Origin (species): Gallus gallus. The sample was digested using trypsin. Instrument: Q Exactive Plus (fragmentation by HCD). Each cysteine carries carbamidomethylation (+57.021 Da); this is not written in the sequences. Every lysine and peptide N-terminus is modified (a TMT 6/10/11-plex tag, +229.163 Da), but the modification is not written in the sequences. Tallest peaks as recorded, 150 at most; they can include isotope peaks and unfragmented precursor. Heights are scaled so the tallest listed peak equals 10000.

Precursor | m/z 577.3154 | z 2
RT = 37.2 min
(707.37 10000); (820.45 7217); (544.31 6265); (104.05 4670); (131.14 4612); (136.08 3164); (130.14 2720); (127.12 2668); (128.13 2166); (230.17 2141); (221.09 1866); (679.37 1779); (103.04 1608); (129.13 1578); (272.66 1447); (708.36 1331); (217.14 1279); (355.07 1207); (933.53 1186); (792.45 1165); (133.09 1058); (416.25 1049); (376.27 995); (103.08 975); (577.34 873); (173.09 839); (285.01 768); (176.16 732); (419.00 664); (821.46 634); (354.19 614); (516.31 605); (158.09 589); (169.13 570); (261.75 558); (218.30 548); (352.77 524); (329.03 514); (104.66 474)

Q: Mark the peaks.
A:
mz,ion
221.09,y2 +MA
416.25,b1 +W
544.31,b2 +Q
707.37,b3 +Y
820.45,b4 +L
933.53,b5 +L
516.31,a2
679.37,a3
792.45,a4
104.05,imm(M)
136.08,imm(Y)
230.17,cleaved tag
127.12,reporter
128.13,reporter
129.13,reporter
130.14,reporter
131.14,reporter
821.46,b4 isotope

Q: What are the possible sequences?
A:
  WQYLLMA: 95%

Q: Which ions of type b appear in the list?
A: b1, b2, b3, b4 and b5.